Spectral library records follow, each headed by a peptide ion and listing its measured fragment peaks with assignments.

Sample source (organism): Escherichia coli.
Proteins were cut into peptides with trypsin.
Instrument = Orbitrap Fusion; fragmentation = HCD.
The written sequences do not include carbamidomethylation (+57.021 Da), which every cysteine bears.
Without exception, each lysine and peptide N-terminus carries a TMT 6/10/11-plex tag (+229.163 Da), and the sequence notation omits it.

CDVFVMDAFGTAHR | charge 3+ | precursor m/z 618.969
110.071 6 "immonium H"
120.081 48 "immonium F"
136.075 35
169.133 16
175.119 26 "y1"
181.606 20
181.613 13
193.097 24
197.128 10
212.103 5
219.149 5
221.092 9
230.176 28
247.074 11 "int(MD)"
253.118 7
254.150 13
288.657 13
295.151 5 "y2-NH3"
312.178 6 "y2"
330.702 9
344.679 6 "y6++"
346.142 5 "int(VMD)"
352.258 5
366.221 7
376.282 9
383.215 7 "y3"
389.218 6
409.153 5
414.748 6
426.180 7
450.261 9
471.282 8
473.334 7
484.262 9 "y4"
505.233 46
506.261 6
535.350 11
541.284 43 "y5"
563.345 48
604.302 75 "b3"
637.346 5
660.399 6
669.383 5
688.351 30 "y6"
697.377 14
698.380 18
703.439 16
723.375 13
731.434 72
750.368 6
751.369 100 "b4"
759.388 32 "y7"
822.443 7 "a5"
850.438 44 "b5"
874.414 34 "y8"
899.561 6
927.555 11
984.576 24
1005.455 28 "y9"
1096.504 18 "b7"
1104.523 5 "y10"
1123.550 10
1167.540 6 "b8"
1214.782 5
Confidence in the match: very high, 99%